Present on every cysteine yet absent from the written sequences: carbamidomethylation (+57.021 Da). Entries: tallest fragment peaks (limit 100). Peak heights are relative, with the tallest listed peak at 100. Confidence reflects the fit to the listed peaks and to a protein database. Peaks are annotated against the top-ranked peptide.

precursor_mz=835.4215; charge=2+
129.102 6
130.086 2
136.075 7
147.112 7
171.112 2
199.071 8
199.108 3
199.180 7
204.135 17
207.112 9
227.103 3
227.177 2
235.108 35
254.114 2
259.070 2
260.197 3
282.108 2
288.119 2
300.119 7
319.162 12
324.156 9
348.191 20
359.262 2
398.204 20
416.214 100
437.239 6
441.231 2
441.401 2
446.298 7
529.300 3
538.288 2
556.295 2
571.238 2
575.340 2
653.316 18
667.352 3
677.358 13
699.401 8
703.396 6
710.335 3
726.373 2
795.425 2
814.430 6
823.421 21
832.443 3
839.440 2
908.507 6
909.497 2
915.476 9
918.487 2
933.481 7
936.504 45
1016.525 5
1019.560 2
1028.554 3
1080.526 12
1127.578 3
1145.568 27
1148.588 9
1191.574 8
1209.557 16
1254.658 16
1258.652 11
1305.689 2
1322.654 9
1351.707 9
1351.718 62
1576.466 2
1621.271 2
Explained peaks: {"y1": 147.11, "y2": 260.20, "y3": 359.26, "y4": 446.30, "y5": 575.34, "y6": 703.40, "y7": 832.44, "y8": 933.48, "y9": 1080.53, "y10": 1209.56, "y11": 1322.65, "b2": 235.11, "b3": 348.19, "y1-H2O": 129.10, "y1-NH3": 130.09, "y7-H2O": 814.43, "y8-H2O": 915.48, "y9-CH4SO": 1016.53, "y10-CH4SO": 1145.57, "y11-CH4SO": 1258.65, "y11-NH3(2+)": 653.32, "a2": 207.11, "imm. Y": 136.08}
Matches:
1) YALIEM[Oxidation]TEQESVLK - 0.99
Molecular formula: C73H120N16O26S; Theoretical neutral mass: 1668.8280 Da; Cleavages seen: 12 of 13; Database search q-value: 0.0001; Protein match: Probable splicing factor, arginine/serine-rich 7 (LOC113503821, A0A7E5WLV7); Neutral mass: 1668.828 Da; Residues whose order the peaks leave open: Y1-A2

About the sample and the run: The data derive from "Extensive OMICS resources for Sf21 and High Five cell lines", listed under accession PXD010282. The study covers Spodoptera frugiperda and Trichoplusia ni. Experimental condition: strain: High Five; material: cells; extract: tryptic peptides, high pH reversed-phase prefractionated; method: MaxQuant Andromeda peak list, HCD FTMS. Protease: trypsin. Fragment m/z values are singly charged equivalents where a charge could be assigned, and as recorded otherwise.